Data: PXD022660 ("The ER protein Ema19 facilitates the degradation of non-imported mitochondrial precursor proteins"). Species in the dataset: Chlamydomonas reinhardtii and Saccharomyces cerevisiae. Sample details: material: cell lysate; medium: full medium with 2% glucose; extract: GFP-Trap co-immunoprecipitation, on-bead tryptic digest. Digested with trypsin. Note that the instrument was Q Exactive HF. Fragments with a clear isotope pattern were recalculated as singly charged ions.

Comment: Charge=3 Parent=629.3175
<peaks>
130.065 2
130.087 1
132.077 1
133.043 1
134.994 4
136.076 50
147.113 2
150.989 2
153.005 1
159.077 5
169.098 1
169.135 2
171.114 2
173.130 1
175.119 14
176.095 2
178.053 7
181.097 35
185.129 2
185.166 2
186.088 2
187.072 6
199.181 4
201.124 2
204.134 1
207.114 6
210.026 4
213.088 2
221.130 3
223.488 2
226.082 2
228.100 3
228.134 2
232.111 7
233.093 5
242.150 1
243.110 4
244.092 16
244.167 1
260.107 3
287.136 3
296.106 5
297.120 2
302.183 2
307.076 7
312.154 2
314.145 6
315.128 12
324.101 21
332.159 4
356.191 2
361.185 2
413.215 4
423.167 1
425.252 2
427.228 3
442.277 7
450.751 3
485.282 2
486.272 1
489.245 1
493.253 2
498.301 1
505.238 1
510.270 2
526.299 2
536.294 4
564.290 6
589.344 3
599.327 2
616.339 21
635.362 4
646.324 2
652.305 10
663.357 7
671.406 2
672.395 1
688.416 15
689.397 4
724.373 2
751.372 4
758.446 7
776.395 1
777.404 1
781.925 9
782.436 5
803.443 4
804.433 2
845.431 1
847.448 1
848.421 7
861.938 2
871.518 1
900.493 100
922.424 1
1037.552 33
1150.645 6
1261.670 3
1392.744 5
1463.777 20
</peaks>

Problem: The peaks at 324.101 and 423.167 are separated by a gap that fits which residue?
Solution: The distance between the peaks is 99.066, which fits the residue mass of valine (V), 99.068.

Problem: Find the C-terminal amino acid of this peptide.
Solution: Arginine [R].

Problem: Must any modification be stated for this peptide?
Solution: Yes, the following: carbamidomethylation on C2.

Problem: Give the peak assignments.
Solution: {"175.119": "y1", "442.277": "y4", "589.344": "y5", "688.416": "y6", "803.443": "y7", "900.493": "y8", "450.751": "y8++", "1037.552": "y9", "1150.645": "y10", "1392.744": "y12", "1463.777": "y13", "781.925": "y14++", "861.938": "y15++", "324.101": "b2", "423.167": "b3", "425.252": "y4-NH3", "510.270": "y9-H2O++", "1261.670": "y11-NH3", "296.106": "a2", "169.098": "internal PA", "171.114": "internal VA", "186.088": "internal AN", "213.088": "internal PD", "232.111": "internal C[Carbamidomethyl]V-CO", "242.150": "internal QL", "243.110": "internal NQ", "260.107": "internal C[Carbamidomethyl]V", "312.154": "internal PDV", "314.145": "internal ANQ", "356.191": "internal NQL", "413.215": "internal VANQ", "427.228": "internal ANQL", "493.253": "internal NQLH", "133.043": "Imm-C(cam)", "136.076": "Imm-Y"}

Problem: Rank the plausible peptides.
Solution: YC[Carbamidomethyl]VANQLHPDVFPAVR (firm)

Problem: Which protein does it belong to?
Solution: Sphingosine-1-phosphate lyase (DPL1, Q05567, Saccharomyces cerevisiae), residues 191 to 206.

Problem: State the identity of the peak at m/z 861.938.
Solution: That's y15++ at m/z 861.938, in other words the last 15 residues (CVANQLHPDVFPAVR), charge 2+.